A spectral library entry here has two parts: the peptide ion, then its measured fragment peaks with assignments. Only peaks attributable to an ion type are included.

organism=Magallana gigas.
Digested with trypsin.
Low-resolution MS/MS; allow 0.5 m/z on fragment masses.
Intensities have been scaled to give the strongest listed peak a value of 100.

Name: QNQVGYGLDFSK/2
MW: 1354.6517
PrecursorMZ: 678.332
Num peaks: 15
354.24 7 b3-NH3
381.32 2 y3
453.27 4 b4-NH3
496.29 4 y4
510.27 8 b5-NH3
511.32 1 b5-NH3 M+1
666.38 15 y6
667.40 4 y6 M+1
669.47 100 prec-H2O(2+)
829.42 5 y7
830.43 2 y7 M+1
886.46 24 y8
887.45 7 y8 M+1
985.47 7 y9
986.51 3 y9 M+1
Posterior probability: 99%

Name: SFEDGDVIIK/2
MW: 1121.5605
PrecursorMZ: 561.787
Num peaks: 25
207.06 39 a2
235.09 32 b2
260.22 7 y2
336.19 3 a3
364.13 8 b3
373.36 4 y3
472.20 5 y4
479.08 9 b4
552.84 26 prec-H2O(2+)
644.39 12 y6
645.44 4 y6 M+1
651.06 3 b6
750.21 5 b7
759.39 31 y7
760.42 12 y7 M+1
845.37 2 b8-H2O
863.43 4 b8
870.51 5 y8-H2O
871.56 2 y8-H2O M+1
888.41 100 y8
889.47 37 y8 M+1
958.45 4 b9-H2O
959.55 2 b9-H2O M+1
976.41 8 b9
977.39 5 b9 M+1
Posterior probability: 99%

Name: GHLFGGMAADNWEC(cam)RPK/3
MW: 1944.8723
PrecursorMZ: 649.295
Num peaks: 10
308.35 13 b3
560.24 8 y4
569.25 8 b6
620.48 12 b12-H2O(2+)
630.40 20 y16(3+)
700.42 7 b7
746.60 36 y13(2+)
820.09 94 y14(2+)
842.52 7 b9
876.59 100 y15(2+)
Posterior probability: 99%

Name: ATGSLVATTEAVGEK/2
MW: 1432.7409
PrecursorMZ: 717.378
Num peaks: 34
333.21 13 y3
412.21 15 b5-H2O
430.26 9 b5
432.30 9 y4
501.31 9 a6
503.26 11 y5
511.22 29 b6-H2O
529.23 20 b6
582.28 18 b7-H2O
600.36 12 b7
631.50 6 y13(2+)
632.34 16 y6
633.30 5 y6 M+1
683.38 16 b8-H2O
701.43 11 b8
708.21 76 prec-H2O(2+)
733.37 27 y7
734.49 7 y7 M+1
784.48 5 b9-H2O
834.36 45 y8
835.46 14 y8 M+1
887.40 9 y9-H2O
905.44 100 y9
906.44 29 y9 M+1
913.39 6 b10-H2O
931.50 5 b10
1004.46 51 y10
1005.46 19 y10 M+1
1083.54 7 b12-H2O
1084.53 5 b12-H2O M+1
1101.47 13 b12
1102.52 6 b12 M+1
1117.60 8 y11
1287.58 6 b14
Posterior probability: 99%

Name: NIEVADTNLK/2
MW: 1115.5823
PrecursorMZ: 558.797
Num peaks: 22
200.10 22 a2
211.14 3 b2-NH3
228.11 27 b2
357.19 19 b3
358.23 3 b3 M+1
428.26 2 a4
445.20 3 y8(2+)
456.28 18 b4
475.19 4 y4
509.28 4 b5-H2O
527.21 12 b5
528.36 3 b5 M+1
549.96 39 prec-H2O(2+)
590.28 15 y5
591.32 4 y5 M+1
661.34 37 y6
662.32 10 y6 M+1
760.40 36 y7
761.39 12 y7 M+1
871.38 4 y8-H2O
889.44 100 y8
890.40 36 y8 M+1
Posterior probability: 99%